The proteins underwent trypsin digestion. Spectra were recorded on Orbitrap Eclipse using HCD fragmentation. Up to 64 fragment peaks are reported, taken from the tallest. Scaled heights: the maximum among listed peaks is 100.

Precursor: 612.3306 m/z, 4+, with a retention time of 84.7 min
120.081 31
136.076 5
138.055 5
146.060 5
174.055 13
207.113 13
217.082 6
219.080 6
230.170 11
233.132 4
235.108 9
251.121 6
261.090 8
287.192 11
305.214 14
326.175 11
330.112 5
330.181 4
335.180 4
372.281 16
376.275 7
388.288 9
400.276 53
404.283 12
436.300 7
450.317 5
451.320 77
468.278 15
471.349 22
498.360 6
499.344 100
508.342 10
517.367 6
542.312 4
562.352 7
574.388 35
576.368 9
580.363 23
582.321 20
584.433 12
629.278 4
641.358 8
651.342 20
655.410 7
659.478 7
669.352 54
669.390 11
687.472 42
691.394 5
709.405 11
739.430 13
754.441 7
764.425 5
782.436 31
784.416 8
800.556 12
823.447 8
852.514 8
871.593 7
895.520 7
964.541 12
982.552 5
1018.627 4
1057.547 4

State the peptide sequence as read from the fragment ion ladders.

The precursor is at m/z 612.3306, its charge is 4+, and its neutral mass is 2445.293 Da.

y ladder, read from the C-terminal end, beginning with water plus a proton (19.018):
y1 451.320: +432.302 = K(+304.21)
y 669.390: +218.070 = a gap that fits A + M(+15.99), or M + S (order open)
y 784.416: +115.026 = D
The last y ion falls 1661.88 short of MH+, which corresponds to a gap, not read here

For the b series, read from the N-terminus and start from a proton (1.007):
b1 404.283: +403.276 = V with the terminal +304.21
b2 517.367: +113.084 = L/I
b3 574.388: +57.021 = G
b4 687.472: +113.084 = L/I
b5 800.556: +113.084 = L/I
b6 871.593: +71.037 = A
b7 1018.627: +147.034 = M(+15.99)

b 1018.627 plus y 784.416 differs from the neutral mass plus two protons by 644.26 = a gap, not read here

Reading, N- to C-terminus: [TMTpro]-VLGLLAM[Oxidation][644.26 Da]D[218.070 Da]K[TMTpro] (unresolved stretches are given as masses). Leu and Ile weigh the same, so both are written L.

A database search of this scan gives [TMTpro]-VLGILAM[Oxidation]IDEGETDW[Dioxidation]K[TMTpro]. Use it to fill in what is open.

644.26 Da is IDEGET, whose residues add up to 644.265.
218.070 Da is W[Dioxidation], whose residues add up to 218.069.
The whole peptide comes to 2445.296 Da, against 2445.293 measured.

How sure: good
Matched peaks:
intact tag: 305.214
b1: 404.283
y1: 451.320
b2: 517.367
b3: 574.388
a4: 659.478
y2: 669.390
b4: 687.472
y3: 784.416
b5: 800.556
b6: 871.593
b7: 1018.627